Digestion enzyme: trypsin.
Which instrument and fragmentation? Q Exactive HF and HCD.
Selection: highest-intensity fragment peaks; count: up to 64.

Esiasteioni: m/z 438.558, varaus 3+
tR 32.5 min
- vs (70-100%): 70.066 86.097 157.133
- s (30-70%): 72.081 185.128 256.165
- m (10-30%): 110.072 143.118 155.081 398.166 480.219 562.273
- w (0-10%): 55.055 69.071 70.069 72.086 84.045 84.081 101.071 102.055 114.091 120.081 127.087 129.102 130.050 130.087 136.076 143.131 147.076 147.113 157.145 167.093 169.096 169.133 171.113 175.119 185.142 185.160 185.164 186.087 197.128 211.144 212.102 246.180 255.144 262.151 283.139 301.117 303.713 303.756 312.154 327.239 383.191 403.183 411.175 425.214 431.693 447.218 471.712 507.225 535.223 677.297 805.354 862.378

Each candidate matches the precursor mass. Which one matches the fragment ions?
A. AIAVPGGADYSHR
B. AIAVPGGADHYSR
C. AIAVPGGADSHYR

The answer is B. In terms of matched b and y ions, the counts are 10 for A, 12 for B and 10 for C.

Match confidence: 0.99
What each peak is: 70.066 imm P; 72.081 imm V; 86.097 imm L/I; 110.072 imm H; 127.087 internal-PG-CO; 136.076 imm Y; 143.118 internal-AV-CO; 155.081 internal-PG; 157.133 a2; 169.133 internal-VP-CO; 171.113 internal-AV; 175.119 y1; 185.128 b2; 186.087 internal-GGA; 197.128 internal-VP; 212.102 internal-PGG; 256.165 b3; 262.151 y2; 283.139 internal-PGGA; 398.166 internal-PGGAD; 403.183 y7++; 425.214 y3; 431.693 y8++; 471.712 y9-NH3++; 480.219 y9++; 535.223 internal-PGGADH; 562.273 y4; 677.297 y5; 805.354 y7; 862.378 y8